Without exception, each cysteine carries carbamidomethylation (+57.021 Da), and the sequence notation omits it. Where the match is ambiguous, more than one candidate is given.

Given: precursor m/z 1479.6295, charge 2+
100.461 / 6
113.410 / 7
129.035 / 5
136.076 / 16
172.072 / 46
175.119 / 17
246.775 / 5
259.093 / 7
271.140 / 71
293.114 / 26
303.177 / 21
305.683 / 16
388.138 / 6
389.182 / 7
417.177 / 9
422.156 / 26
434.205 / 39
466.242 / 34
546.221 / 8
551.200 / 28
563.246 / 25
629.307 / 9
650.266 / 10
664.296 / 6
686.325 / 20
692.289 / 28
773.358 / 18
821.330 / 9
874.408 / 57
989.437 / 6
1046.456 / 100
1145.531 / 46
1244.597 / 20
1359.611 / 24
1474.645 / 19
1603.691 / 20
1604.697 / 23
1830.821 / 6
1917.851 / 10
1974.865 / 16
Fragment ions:
175.119	y1 +R
303.177	y2 +Q
466.242	y3 +Y
629.307	y4 +Y
686.325	y5 +G
773.358	y6 +S
874.408	y7 +T
989.437	y8 +D
1046.456	y9 +G
1145.531	y10 +V
1244.597	y11 +V
1359.611	y12 +D
1474.645	y13 +D
1603.691	y14 +E
1830.821	y16 +NL
1917.851	y17 +S
1974.865	y18 +G
172.072	b1 +[Carbamyl]-Q
271.140	b2 +V
434.205	b3 +Y
563.246	b4 +E
692.289	b5 +E
821.330	b6 +E
417.177	b3-NH3
546.221	b4-NH3
664.296	a5
259.093	internal-EE
293.114	internal-YE
388.138	internal-EEE
422.156	internal-YEE
551.200	internal-YEEE
136.076	Y immonium
1604.697	y14 iso1
Likeliest peptide: [Carbamyl]-QVYEEEYGSNLEDDVVGDTSGYYQR 0.90
Modified residues: carbamylation on the N-terminus
Monoisotopic mass: 2957.2475 Da
Mass error: -1.0 ppm
Matched intensity: 94%
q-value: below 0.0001
From protein: Annexin A5 (Anxa5, P48036)
Protein positions: 125-149
Protein's organism: Mus musculus
Measured neutral mass: 2957.244 Da

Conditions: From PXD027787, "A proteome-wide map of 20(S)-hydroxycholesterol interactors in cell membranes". This one is from Mus musculus. Sample conditions: strain: NIH3T3; material: cell lysate; extract: biotinylated 20(S)-hydroxycholesterol probe pulldown. The proteins were cleaved with trypsin. Which fragmentation method? HCD.